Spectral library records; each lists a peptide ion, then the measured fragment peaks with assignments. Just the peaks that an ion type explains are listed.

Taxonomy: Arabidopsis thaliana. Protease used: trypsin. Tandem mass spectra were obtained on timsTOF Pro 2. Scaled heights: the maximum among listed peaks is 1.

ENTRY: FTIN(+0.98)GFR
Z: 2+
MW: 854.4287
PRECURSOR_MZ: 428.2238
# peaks
231.1170 Th / 0.03 (b2-H2O),
305.1590 Th / 0.03 (y2-NH3),
344.1950 Th / 0.05 (b3-H2O),
419.2080 Th / 0.08 (p-H2O++),
477.2150 Th / 0.05 (y4-NH3),
477.2280 Th / 0.02 (b4),
494.2370 Th / 0.60 (y4),
590.2910 Th / 0.01 (y5-NH3),
607.3190 Th / 1.00 (y5),
708.3690 Th / 0.34 (y6)
END
P(correct): 90%